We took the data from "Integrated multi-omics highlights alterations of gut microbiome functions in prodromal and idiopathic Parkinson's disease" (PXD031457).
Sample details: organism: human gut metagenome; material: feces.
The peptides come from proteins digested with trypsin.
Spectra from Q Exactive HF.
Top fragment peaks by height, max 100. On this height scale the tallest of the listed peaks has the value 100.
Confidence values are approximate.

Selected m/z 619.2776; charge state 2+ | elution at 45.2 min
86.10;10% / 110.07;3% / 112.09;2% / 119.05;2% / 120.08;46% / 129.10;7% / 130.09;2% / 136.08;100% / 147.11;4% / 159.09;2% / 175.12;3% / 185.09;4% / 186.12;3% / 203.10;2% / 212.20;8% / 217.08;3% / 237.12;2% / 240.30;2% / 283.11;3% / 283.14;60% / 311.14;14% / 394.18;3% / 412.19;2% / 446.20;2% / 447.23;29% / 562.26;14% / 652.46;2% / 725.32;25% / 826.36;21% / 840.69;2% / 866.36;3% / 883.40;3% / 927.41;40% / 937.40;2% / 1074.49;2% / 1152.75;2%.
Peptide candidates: {"YFTTYDTNGR": "near certain"}
Mods: none
Calculated mass: 1236.5411 Da
Backbone bonds with an ion: 7 of 9
Observed mass: 1236.541 Da
Assigned peaks: 112.09: imm(R-NH3), 120.08: imm(F), 136.08: imm(Y), 175.12: y1, 185.09: internal TT-H2O, 203.10: internal TT, 217.08: internal DT, 283.14: a2, 311.14: b2, 394.18: b3-H2O, 412.19: b3, 447.23: y4, 562.26: y5, 725.32: y6, 826.36: y7, 927.41: y8, 1074.49: y9